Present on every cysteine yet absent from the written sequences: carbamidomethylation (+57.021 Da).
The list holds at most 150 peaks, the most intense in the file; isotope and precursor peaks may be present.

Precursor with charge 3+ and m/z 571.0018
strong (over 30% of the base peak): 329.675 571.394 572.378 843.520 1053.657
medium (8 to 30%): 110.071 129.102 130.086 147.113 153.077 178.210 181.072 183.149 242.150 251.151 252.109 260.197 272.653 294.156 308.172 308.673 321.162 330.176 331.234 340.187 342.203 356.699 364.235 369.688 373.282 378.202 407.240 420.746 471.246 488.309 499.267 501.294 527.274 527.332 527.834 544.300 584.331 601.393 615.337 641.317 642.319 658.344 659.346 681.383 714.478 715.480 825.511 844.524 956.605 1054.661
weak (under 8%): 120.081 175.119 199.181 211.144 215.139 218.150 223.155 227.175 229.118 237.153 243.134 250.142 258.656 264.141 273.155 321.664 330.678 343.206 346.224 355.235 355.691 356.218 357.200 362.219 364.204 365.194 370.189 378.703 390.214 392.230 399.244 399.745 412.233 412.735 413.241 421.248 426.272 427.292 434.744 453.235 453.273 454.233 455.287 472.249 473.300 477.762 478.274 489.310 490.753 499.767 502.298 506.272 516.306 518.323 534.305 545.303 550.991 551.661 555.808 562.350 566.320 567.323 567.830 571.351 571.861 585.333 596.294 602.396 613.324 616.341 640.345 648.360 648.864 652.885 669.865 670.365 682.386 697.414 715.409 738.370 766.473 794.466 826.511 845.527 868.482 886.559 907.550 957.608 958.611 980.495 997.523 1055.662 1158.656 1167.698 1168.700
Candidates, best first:
- [+42.0106]-HIIHN[+0.9840]PLELLDLIK, 0.90
Modifications: acetylation on the N-terminus and deamidation on N5
Elemental formula: C80H131N19O22
Precursor mass error: +7.0 ppm
Backbone bonds with an ion: 10 of 13
Measured neutral mass: 1709.984 Da
Interpreted peaks: 110.071 H immonium, 129.102 y1-H2O, 130.086 y1-NH3, 147.113 y1, 183.149 internal-PL-CO, 199.181 internal-II-CO, 211.144 internal-PL, 215.139 internal-LE-CO, 223.155 internal-IH-CO, 227.175 internal-II, 229.118 internal-LD, 243.134 internal-LE, 251.151 internal-IH, 260.197 y2, 321.162 b5-NH3^2, 321.664 b5-NH3^2 iso1, 329.675 b5^2, 330.176 b5^2 iso1, 330.678 b5^2 iso2, 340.187 internal-PLE, 342.203 internal-LLD, 343.206 internal-LLD iso1, 356.218 internal-LEL, 364.235 internal-IIH, 369.688 b6-NH3^2, 370.189 b6-NH3^2 iso1, 373.282 y3, 378.202 b6^2, 378.703 b6^2 iso1, 434.744 b7^2, 453.273 internal-PLEL, 455.287 internal-LLDL, 471.246 internal-ELLD, 472.249 internal-ELLD iso1, 488.309 y4, 489.310 y4 iso1, 490.753 b8-NH3^2, 499.267 b8^2, 499.767 b8^2 iso1, 518.323 y9-H2O^2, 527.332 y9^2, 527.834 y9^2 iso1, 555.808 b9^2, 601.393 y5, 602.396 y5 iso1, 640.345 b5-H2O, 641.317 b5-NH3, 642.319 b5-NH3 iso1, 658.344 b5, 659.346 b5 iso1, 669.865 b11^2, 670.365 b11^2 iso1, 681.383 internal-PLELLD, 682.386 internal-PLELLD iso1, 714.478 y6, 715.480 y6 iso1, 738.370 b6-NH3, 766.473 y13^2, 825.511 y7-H2O, 826.511 y7-H2O iso1, 843.520 y7, 844.524 y7 iso1, 845.527 y7 iso2, 868.482 b7, 956.605 y8, 957.608 y8 iso1, 958.611 y8 iso2, 980.495 b8-NH3, 997.523 b8, 1053.657 y9, 1054.661 y9 iso1, 1055.662 y9 iso2

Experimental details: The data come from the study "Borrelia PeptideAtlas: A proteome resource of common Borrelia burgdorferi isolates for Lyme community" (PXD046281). The biological material was derived from Borreliella burgdorferi. Sample conditions: run type: fraction series; strain: B31-5A4; extract: total proteome, high pH reversed-phase fractionation; fraction: fraction 12.